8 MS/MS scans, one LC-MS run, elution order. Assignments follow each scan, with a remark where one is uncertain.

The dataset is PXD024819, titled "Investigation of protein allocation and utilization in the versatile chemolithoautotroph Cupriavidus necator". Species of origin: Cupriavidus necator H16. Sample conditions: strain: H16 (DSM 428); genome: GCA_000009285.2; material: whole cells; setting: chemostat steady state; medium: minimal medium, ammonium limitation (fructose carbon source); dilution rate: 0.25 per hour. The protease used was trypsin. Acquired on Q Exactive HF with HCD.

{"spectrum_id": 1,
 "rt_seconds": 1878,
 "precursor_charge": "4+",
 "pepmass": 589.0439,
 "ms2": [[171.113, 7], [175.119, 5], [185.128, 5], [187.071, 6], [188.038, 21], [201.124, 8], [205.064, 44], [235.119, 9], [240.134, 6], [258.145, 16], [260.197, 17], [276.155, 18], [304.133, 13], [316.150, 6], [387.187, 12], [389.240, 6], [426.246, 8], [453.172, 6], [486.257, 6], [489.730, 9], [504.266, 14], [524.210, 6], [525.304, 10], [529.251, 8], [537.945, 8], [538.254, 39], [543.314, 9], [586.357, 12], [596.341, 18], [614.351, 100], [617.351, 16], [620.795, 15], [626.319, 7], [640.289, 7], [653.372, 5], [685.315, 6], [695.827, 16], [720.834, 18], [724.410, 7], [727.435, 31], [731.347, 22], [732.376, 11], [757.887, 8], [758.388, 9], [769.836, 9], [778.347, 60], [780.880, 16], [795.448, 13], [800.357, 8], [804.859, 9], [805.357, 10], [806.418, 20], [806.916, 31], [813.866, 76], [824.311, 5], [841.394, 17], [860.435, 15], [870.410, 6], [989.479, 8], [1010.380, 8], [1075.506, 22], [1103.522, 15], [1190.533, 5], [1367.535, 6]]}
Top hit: KVVESAIAN(deam)AEHNEGADIDELK
Certainty: 0.99
Intensity explained: 54% | Bond coverage: 15 of 21 | Source protein: Large ribosomal subunit protein uL22 (rplV, Q0K624)
Peak labels: 614.35: b6; 813.87: y15++; 778.35: y14++; 727.44: b7; 720.83: y13++; 596.34: b6-H2O; 260.20: y2; 617.35: y5; 620.80: y11++; 1103.52: y10; 860.44: y8; 504.27: y4; 387.19: internal VESA; 586.36: a6; 732.38: y6; 805.36: y15-NH3++; 525.30: b5-H2O; 769.84: y14-NH3++; 804.86: y15-H2O++; 543.31: b5; 989.48: y9; 685.32: y12++; 486.26: y4-H2O; 453.17: internal N(deam)AEH; 316.15: internal VES; 389.24: y3; 870.41: y16++; 187.07: internal AN(deam); 185.13: internal AI

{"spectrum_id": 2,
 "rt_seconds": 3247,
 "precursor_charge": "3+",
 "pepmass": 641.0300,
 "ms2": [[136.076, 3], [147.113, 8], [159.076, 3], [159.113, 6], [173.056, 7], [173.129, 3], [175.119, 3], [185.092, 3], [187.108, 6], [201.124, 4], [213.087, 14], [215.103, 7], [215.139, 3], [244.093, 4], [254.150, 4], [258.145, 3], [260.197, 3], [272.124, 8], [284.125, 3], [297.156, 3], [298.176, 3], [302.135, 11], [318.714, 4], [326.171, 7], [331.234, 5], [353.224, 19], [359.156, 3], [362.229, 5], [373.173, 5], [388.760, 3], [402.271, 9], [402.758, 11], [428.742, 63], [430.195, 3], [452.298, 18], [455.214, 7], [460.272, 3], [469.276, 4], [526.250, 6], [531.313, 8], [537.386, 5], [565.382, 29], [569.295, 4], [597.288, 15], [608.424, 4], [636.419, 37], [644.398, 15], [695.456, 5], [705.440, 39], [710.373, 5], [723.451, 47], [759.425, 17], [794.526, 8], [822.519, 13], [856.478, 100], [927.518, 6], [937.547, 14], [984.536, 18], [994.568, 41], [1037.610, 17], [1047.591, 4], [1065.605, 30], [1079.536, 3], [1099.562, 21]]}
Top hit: (+26)-RGIVIASVDGAPDIEAALK
Certainty: 0.85
Alternative assignments: anything else, 0.15
Intensity explained: 92% | Bond coverage: 15 of 18 | Source protein: ABC transporter (frcB, Q0K137)
Peak labels: 856.48: y8; 428.74: y8++; 723.45: b7; 994.57: b10; 705.44: b7-H2O; 636.42: b6; 1065.61: b11; 565.38: b5; 1099.56: y11; 452.30: b4; 984.54: y10; 1037.61: a11; 759.43: y7; 597.29: internal PDIEAA; 644.40: y6; 937.55: b9; 213.09: internal PD; 822.52: b8; 402.76: b8-H2O++; 302.14: internal SVD; 402.27: y4; 272.12: internal VDG; 147.11: y1; 531.31: y5; 794.53: a8; 326.17: internal PDI; 215.10: internal VD; 173.06: internal DG; 455.21: internal PDIE; 526.25: internal PDIEA; 187.11: internal SV; 927.52: y9; 159.11: internal SV-CO; 362.23: b7++; 537.39: a5; 373.17: internal ASVD; 331.23: y3; 695.46: a7; 318.71: b6++; 608.42: a6; 244.09: internal DGA; 1047.59: b11-H2O; 469.28: b9++; 260.20: y2; 185.09: internal PD-CO; 460.27: b9-H2O++; 159.08: internal AS; 359.16: internal SVDG; 284.13: internal APD; 258.15: internal ASV

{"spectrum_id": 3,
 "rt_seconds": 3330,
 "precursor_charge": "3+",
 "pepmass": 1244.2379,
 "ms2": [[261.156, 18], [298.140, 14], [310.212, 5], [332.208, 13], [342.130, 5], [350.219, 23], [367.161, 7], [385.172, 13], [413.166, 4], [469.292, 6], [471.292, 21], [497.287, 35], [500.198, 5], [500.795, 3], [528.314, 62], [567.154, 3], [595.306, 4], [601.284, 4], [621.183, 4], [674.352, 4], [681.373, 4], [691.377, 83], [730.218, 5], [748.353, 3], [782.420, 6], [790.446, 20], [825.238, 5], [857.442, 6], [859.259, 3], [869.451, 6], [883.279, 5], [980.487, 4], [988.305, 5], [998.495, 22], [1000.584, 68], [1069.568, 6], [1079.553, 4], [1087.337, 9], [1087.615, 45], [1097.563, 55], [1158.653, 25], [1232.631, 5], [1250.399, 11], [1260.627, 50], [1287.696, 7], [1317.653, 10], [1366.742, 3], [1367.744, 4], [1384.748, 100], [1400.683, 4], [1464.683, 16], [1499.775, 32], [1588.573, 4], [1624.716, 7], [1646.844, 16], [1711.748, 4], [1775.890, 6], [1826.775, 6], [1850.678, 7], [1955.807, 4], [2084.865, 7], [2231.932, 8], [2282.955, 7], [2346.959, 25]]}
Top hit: HLVFPSTSEVYGM(ox)C(cam)SDEEFDPEASPLVYGPINK
Certainty: 0.99
Intensity explained: 92% | Bond coverage: 26 of 32
Peak labels: 1384.75: y13; 691.38: y6; 1000.58: y9; 528.31: y5; 1097.56: b10; 1260.63: b11; 1087.62: y10; 497.29: b4; 1499.78: y14; 1158.65: y11; 2346.96: b20; 350.22: b3; 998.50: b9; 471.29: y4; 790.45: y7; 261.16: y2; 1646.84: y15; 1464.68: b13; 298.14: internal PEA; 332.21: b3-H2O; 385.17: internal PEAS; 1317.65: b12; 2231.93: b19; 2282.96: b20-CH4SO; 2084.87: b18; 1287.70: y12; 1624.72: b14; 1775.89: y16; 782.42: b7; 1069.57: a10; 1826.78: b16; 469.29: a4; 869.45: b8; 310.21: internal PLV; 342.13: internal DPE; 1232.63: a11; 681.37: b6; 980.49: b9-H2O; 1955.81: b17; 1367.74: y13-H2O 13C; 595.31: internal PEASPL; 1711.75: b15; 1400.68: b13-CH4SO; 601.28: internal PSTSEV; 674.35: y6-NH3; 1079.55: b10-H2O; 413.17: internal DPEA; 1366.74: y13-H2O; 500.80: y9++

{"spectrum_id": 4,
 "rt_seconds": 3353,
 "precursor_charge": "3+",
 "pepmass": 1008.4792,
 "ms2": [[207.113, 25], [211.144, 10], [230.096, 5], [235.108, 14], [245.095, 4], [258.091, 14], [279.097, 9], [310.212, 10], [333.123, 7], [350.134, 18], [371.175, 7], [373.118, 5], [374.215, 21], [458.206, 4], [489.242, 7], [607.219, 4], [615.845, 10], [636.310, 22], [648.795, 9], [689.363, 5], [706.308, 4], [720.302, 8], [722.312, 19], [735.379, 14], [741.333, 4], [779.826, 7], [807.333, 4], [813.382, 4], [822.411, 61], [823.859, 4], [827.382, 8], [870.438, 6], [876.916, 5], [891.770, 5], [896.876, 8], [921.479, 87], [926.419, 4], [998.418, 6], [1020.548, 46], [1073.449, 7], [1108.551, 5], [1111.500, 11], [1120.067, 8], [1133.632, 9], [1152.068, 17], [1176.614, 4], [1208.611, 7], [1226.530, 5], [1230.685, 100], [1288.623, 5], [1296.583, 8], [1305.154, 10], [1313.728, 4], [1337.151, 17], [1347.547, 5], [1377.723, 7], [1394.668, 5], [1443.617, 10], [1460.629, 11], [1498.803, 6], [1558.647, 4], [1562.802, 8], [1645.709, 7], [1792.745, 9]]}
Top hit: AYDPC(cam)LSC(cam)ATHALGQM(ox)PLVVSVFDAAGR at M+1
Certainty: 0.99
Intensity explained: 84% | Bond coverage: 18 of 27 | Source protein: NAD-reducing hydrogenase HoxS subunit beta (hoxH, P22320)
Peak labels: 1230.69: y12; 921.48: y9; 822.41: y8; 1020.55: y10; 207.11: a2; 636.31: y6; 374.22: y4; 350.13: b3; 1152.07: y22++; 1337.15: y25++; 258.09: internal PC(cam); 735.38: y7; 235.11: b2; 1460.63: b13; 310.21: internal PLV; 211.14: internal PL; 615.85: y12++; 1305.15: y25-CH4SO++; 1133.63: y11; 279.10: internal YD; 1792.75: b16; 1562.80: y15; 720.30: b6; 1120.07: y22-CH4SO++; 896.88: b16++; 371.18: internal PC(cam)L; 1645.71: b15; 489.24: y5; 1208.61: y23++; 1377.72: y13; 333.12: internal C(cam)AT; 1498.80: y15-CH4SO; 1394.67: y26++; 1347.55: b12; 891.77: y25+++; 689.36: y13++; 1108.55: y21++; 373.12: internal DPC(cam); 230.10: internal PC(cam)-CO; 1288.62: y24++; 1313.73: y13-CH4SO; 807.33: b7; 458.21: internal PC(cam)LS; 607.22: b5; 1176.61: y23-CH4SO++; 245.10: internal M(ox)P

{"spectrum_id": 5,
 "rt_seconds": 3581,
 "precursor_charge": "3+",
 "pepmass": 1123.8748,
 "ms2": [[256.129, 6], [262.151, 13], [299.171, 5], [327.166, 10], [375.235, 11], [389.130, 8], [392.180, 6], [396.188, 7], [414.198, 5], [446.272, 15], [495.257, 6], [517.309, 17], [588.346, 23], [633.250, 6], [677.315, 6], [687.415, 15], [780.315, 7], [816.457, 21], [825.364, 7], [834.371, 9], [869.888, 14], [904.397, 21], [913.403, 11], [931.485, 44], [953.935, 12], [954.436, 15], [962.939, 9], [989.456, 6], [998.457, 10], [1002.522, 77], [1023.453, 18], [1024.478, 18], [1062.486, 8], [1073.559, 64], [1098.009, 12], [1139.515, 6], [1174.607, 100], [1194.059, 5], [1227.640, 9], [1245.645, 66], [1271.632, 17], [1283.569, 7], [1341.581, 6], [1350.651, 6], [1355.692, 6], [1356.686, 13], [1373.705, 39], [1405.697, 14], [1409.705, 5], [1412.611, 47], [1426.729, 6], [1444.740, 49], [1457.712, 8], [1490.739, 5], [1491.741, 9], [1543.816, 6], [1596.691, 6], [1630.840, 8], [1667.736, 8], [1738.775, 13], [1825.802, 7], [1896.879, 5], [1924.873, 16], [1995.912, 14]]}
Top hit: ASDDPFFSRPYEPSAASVAQATAADEVAAALSR at M+1
Certainty: 0.99
Intensity explained: 89% | Bond coverage: 24 of 32 | Source protein: DEAD-box ATP-dependent RNA helicase RhpA (rhlE2, Q0K875)
Peak labels: 1174.61: y12; 1002.52: y10; 1245.65: y13; 1073.56: y11; 1444.74: y15; 1412.61: b12; 931.49: y9; 1373.71: y14; 588.35: y6; 904.40: b17-H2O++; 816.46: y8; 1023.45: b9; 517.31: y5; 1924.87: b18; 446.27: y4; 954.44: b18-H2O++ 13C; 687.42: y7; 1995.91: b19; 869.89: b16++; 1738.78: b16; 262.15: y2; 1356.69: y14-NH3; 1098.01: b21++; 953.94: b18-H2O++; 375.24: y3; 913.40: b17++; 327.17: internal PSAA; 998.46: b19++; 962.94: b18++; 834.37: b15++; 1227.64: y13-H2O; 1630.84: y17; 1667.74: b15; 389.13: b4; 1062.49: b20++; 825.36: b15-H2O++; 1825.80: b17; 780.32: b7; 1283.57: b11; 1355.69: y14-H2O; 1139.52: b22-H2O++; 633.25: b6; 1596.69: b14; 1426.73: y15-H2O; 1543.82: y16; 256.13: internal PSA; 989.46: b19-H2O++; 1490.74: y29++; 414.20: internal PSAAS; 1896.88: a18; 299.17: internal VAQ

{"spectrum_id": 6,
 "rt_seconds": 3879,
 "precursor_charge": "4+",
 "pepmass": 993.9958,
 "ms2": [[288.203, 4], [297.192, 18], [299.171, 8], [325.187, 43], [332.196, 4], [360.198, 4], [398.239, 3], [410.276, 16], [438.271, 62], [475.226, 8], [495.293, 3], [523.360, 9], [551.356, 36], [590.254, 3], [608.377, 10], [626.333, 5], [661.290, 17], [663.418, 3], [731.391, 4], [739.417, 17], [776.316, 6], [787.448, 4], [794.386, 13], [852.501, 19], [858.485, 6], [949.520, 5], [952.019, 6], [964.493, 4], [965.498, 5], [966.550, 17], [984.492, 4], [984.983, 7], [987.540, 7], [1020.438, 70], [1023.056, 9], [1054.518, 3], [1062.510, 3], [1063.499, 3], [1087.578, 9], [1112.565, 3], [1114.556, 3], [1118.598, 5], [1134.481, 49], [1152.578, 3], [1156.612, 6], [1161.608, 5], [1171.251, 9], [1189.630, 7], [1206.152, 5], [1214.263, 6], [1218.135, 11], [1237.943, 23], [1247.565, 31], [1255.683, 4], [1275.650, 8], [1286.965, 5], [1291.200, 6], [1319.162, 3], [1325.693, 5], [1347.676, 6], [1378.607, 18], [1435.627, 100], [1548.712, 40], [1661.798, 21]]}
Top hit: IFAEGLRAPYC(cam)GSN(deam)GGFEAAGLLERDDITSLAMVTLR at M+1
Certainty: 0.90
Intensity explained: 16% | Bond coverage: 18 of 36 | Source protein: DUF484 family protein (H16_A0118, Q0KFF1)
Peak labels: 1237.94: y35+++; 1218.14: y23++; 1087.58: y20++; 1023.06: y19++; 1171.25: y33+++; 1275.65: y24++; 987.54: y18++; 1189.63: y22++; 1347.68: y26++; 858.49: b8; 952.02: y17++; 1214.26: y34+++; 1286.97: y36+++; 1118.60: b10; 787.45: b7; 332.20: b3; 288.20: y2; 1114.56: y31+++; 1062.51: y30+++; 1319.16: y25++

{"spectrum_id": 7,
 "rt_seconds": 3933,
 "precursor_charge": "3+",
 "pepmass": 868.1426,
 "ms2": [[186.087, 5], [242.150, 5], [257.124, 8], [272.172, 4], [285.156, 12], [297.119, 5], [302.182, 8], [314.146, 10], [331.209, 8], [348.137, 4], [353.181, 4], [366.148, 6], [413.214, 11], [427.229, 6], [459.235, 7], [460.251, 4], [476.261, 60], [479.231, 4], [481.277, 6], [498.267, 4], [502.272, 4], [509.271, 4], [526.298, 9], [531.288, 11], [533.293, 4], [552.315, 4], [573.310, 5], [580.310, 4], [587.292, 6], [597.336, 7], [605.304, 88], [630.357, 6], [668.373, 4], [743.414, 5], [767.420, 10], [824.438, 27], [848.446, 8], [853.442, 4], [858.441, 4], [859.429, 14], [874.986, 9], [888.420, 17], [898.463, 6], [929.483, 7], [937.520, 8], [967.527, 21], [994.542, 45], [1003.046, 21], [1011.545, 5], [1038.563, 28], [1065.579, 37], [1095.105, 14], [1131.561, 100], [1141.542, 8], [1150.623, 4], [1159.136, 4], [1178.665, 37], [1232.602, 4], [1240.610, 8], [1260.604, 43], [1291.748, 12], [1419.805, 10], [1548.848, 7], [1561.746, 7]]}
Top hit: VGQQLAAGQSLEQILAGLGHVAEGVR at M+1
Certainty: 0.99
Intensity explained: 48% | Bond coverage: 19 of 25 | Source protein: Glycerol-3-phosphate dehydrogenase [NAD(P)+] (gpsA, Q0KET4)
Peak labels: 994.54: y10; 1065.58: y11; 1178.67: y12; 1038.56: y21++; 824.44: y8; 1003.05: y20++; 967.53: y19++; 1095.11: y22++; 285.16: b3; 1291.75: y13; 413.21: b4; 531.29: y5; 314.15: internal GQQ; 767.42: y7; 1419.81: y14; 874.99: y17++; 526.30: b5; 331.21: y3; 257.12: internal QQ; 937.52: y9; 597.34: b6; 1548.85: y15; 630.36: y6; 427.23: internal GQQL; 186.09: internal GQ; 242.15: internal QL; 1159.14: y23++; 1150.62: y23-NH3++; 668.37: b7; 580.31: b6-NH3; 460.25: y4; 509.27: b5-NH3; 533.29: y11++

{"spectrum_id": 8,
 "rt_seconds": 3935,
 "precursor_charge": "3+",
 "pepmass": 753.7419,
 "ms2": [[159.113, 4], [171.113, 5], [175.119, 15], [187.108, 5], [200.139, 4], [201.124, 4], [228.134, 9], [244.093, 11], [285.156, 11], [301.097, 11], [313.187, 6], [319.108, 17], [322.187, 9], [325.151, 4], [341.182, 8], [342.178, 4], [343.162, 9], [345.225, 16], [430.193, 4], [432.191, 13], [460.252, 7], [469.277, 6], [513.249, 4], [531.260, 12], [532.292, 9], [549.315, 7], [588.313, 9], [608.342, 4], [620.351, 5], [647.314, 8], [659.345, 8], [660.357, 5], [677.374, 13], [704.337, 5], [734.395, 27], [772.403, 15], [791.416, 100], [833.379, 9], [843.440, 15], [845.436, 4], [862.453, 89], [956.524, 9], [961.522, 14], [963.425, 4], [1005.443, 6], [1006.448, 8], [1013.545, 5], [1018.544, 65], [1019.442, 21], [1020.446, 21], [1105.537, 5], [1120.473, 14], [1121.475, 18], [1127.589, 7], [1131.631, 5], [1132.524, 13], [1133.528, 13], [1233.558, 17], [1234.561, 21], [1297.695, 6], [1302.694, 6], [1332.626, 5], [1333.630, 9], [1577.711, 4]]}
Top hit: ASC(cam)LVQLALGNIGVAGGGANIFR at M+1
Certainty: 0.50
Alternative assignments: ASC(cam)IVQLALGNIGVAGGGANIFR at M+1, 0.50
Leucine and isoleucine cannot be told apart here.
Peak labels (best match): 791.42: y8; 862.45: y9; 1018.54: y11; 734.40: y7; 319.11: b3; 843.44: b8; 772.40: b7; 175.12: y1; 961.52: y10; 677.37: y6; 432.19: b4; 531.26: b5; 301.10: b3-H2O; 285.16: internal LGN; 532.29: y4-NH3; 956.52: b9; 322.19: y2; 228.13: internal VQ; 1127.59: b11; 549.32: y4; 1297.70: b13; 313.19: internal QLA; 1302.69: y14; 1131.63: y12; 1013.55: b10; 620.35: y5; 171.11: internal LG; 200.14: internal VQ-CO; 513.25: b5-H2O; 342.18: internal GNIG